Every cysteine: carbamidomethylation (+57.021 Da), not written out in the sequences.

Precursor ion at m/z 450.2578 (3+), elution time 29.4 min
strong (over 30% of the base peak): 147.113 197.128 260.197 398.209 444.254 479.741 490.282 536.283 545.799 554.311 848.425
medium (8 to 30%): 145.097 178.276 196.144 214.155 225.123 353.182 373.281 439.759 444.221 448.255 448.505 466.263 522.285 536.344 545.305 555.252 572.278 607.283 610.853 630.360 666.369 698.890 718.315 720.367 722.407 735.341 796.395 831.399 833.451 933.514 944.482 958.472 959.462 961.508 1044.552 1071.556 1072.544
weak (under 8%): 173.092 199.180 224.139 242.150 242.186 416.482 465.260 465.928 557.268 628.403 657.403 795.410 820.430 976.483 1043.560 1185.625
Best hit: QLQTRADYLIK
Posterior probability: 0.70
Other possibilities: QLQTRADYLLK, probability 0.25
Leucine and isoleucine cannot be told apart here.
Observed mass: 1347.752 Da
Peaks accounted for, assuming the first:
y1 147.113
a2 214.155
b2-H2O 224.139
b2-NH3 225.123
b2 242.150
y2-H2O 242.186
y2 260.197
b3-NH3 353.182
y3 373.281
b7-H2O^2 398.209
y7^2 439.759
internal TRAD 444.221
parent-H2O^3 444.254
b8-H2O^2 479.741
y8^2 490.282
b9-H2O^2 536.283
y4 536.344
y9-H2O^2 545.305
y9-NH3^2 545.799
y9^2 554.311
y10^2 610.853
y6 722.407
b7-H2O 795.410
b7-NH3 796.395
b8-H2O 958.472
b8-NH3 959.462
b8 976.483
b9-H2O 1071.556
b9-NH3 1072.544
b10-NH3 1185.625

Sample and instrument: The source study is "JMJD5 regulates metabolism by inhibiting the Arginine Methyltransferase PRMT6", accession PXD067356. The study covers Homo sapiens and Mus musculus. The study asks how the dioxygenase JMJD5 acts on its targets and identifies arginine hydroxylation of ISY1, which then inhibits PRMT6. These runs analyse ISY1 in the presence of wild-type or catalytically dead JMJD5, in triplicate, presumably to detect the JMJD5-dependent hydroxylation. Conditions of this sample: genotype: JMJD5 wild type. The digesting enzyme was trypsin. The fragmentation method was HCD, and the measurements were made on Orbitrap Fusion Lumos.